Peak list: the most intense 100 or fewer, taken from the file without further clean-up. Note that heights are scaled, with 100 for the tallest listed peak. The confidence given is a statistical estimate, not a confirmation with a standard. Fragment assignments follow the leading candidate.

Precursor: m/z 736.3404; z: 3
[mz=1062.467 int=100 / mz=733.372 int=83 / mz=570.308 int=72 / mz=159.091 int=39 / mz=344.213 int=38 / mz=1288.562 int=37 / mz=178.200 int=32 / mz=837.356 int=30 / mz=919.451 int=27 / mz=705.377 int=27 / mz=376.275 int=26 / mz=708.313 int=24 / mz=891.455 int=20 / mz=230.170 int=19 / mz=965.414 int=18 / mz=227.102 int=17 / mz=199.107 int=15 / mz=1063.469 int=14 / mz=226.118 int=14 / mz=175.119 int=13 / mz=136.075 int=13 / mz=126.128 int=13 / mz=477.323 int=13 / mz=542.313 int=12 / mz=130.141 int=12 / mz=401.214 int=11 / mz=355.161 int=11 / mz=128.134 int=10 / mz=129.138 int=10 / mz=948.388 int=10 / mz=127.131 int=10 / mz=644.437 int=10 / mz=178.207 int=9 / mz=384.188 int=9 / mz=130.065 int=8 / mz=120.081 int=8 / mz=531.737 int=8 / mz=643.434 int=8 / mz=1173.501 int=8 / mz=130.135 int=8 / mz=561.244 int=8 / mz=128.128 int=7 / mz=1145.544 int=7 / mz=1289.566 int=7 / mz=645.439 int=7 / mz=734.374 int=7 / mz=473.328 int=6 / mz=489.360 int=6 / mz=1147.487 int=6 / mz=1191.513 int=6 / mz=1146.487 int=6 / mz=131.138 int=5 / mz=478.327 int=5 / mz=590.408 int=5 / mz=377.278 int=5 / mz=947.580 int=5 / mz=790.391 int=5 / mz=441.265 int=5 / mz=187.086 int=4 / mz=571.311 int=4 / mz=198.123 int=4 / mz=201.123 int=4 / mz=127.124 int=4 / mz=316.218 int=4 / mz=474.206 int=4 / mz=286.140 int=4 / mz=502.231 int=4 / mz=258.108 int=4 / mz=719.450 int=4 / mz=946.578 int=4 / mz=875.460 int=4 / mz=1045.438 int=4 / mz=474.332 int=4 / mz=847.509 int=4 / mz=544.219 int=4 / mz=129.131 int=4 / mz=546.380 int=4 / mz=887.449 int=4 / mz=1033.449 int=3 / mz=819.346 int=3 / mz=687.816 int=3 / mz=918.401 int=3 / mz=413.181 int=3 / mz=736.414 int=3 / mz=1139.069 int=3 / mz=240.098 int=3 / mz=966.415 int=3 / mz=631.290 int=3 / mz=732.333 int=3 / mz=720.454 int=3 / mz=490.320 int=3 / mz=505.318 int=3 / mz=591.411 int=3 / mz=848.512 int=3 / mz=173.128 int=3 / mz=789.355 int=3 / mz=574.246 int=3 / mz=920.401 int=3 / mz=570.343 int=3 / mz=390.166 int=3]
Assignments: 120.081 Imm-F, 126.128 tag reporter, 127.124 tag reporter, 127.131 tag reporter, 128.128 tag reporter, 128.134 tag reporter, 129.131 tag reporter, 129.138 tag reporter, 130.135 tag reporter, 130.141 tag reporter, 131.138 tag reporter, 136.075 Imm-Y, 159.091 Imm-W, 175.119 y1, 198.123 PQ-CO internal, 199.107 PE-CO internal, 226.118 PQ internal, 227.102 PE internal, 230.170 tag ion, 240.098 QE-H2O internal, 258.108 QE internal, 316.218 a1, 344.213 b1, 355.161 EPQ internal, 384.188 y3-NH3, 390.166 PEY internal, 401.214 y3, 413.181 WPE internal, 441.265 b2, 474.206 y7-H2O++, 502.231 PQEF internal, 531.737 y8++, 542.313 a3, 544.219 y4-NH3, 561.244 y4, 570.308 b3, 571.311 b3 isotope, 705.377 a4, 708.313 y5, 733.372 b4, 734.374 b4 isotope, 837.356 y6, 891.455 a5, 919.451 b5, 948.388 y7-NH3, 965.414 y7, 966.415 y7 isotope, 1045.438 y8-NH3, 1062.467 y8, 1063.469 y8 isotope, 1145.544 b7, 1173.501 y9-H2O, 1191.513 y9, 1288.562 y10, 1289.566 y10 isotope
Putative peptide: (+229.16)-NPEYWPEPQEFC(+57.02)PER
Probability correct: 0.99
PTMs: a TMT 6/10/11-plex tag on the N-terminus and carbamidomethylation on C12
Bond coverage: 13 of 14
Taxon: Mus musculus
Neutral mass: 2205.999 Da
Residues the ladder does not order: P13-E14

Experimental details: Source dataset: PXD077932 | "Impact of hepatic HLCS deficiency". The specimen is from Mus musculus. Sample conditions: run type: fraction series; material: liver; genotype: Hlcs floxed; time: 24 h fasted; tmt mix: eGFP-injected control and iCre-injected Hlcs liver knockout; fraction: 20. Protease: trypsin. Mass spectrometer: Orbitrap Fusion Lumos. Fragmentation method: HCD.